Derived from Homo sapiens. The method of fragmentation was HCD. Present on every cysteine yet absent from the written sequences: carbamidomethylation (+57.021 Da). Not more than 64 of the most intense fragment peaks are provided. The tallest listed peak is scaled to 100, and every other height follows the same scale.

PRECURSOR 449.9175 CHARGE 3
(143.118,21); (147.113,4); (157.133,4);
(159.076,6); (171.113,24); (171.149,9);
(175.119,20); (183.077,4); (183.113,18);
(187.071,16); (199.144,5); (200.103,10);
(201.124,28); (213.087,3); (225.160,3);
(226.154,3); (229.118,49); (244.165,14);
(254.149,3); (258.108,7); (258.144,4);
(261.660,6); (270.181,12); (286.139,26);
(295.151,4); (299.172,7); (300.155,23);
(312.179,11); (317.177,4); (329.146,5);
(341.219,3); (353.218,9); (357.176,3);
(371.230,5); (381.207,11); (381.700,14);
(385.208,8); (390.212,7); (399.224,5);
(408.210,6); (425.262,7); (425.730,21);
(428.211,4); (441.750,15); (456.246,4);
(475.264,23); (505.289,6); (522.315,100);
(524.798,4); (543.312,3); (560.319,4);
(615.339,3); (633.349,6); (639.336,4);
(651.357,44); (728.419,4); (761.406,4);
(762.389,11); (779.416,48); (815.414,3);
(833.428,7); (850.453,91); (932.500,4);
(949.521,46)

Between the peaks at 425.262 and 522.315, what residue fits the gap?
For a gap of 97.053, the match is proline (P), with residue mass 97.053.

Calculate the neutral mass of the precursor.
It is 1346.731 Da, since (m/z − 1.00728) × 3 gives that value.

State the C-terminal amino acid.
Residue: arginine (R).

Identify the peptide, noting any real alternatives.
LDAVVAQEPLHR
How sure: confident

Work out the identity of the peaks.
143.118: int(AV-CO)
159.076: int(DA-CO)
171.113: int(AV)
171.149: int(VV-CO)
175.119: y(1)
187.071: int(DA)
199.144: int(VV)
200.103: int(AQ)
201.124: a(2)
229.118: b(2)
258.108: int(QE)
261.660: y(4)++
270.181: int(AVV)
286.139: int(DAV)
295.151: y(2)-NH3
299.172: int(VAQ)
300.155: b(3)
312.179: y(2)
317.177: y(5)-H2O++
329.146: int(AQE)
341.219: int(AVVA)
371.230: a(4)
381.700: y(6)-NH3++
385.208: int(DAVV)
390.212: y(6)++
399.224: b(4)
425.262: y(3)
425.730: y(7)++
428.211: int(VAQE)
475.264: y(8)++
505.289: y(4)-NH3
522.315: y(4)
524.798: y(9)++
560.319: y(10)++
633.349: y(5)-H2O
651.357: y(5)
761.406: y(6)-H2O
762.389: y(6)-NH3
779.416: y(6)
833.428: y(7)-NH3
850.453: y(7)
932.500: y(8)-NH3
949.521: y(8)

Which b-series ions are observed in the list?
b2, b3 and b4.

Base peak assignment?
For m/z 522.315, the assignment is y(4): the last 4 residues (PLHR), charge 1+.

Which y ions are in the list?
y1, y2, y3, y4, y5, y6, y7, y8, y9 and y10.

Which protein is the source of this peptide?
116 kDa U5 small nuclear ribonucleoprotein component (EFTUD2, Q15029), residues 792 to 803.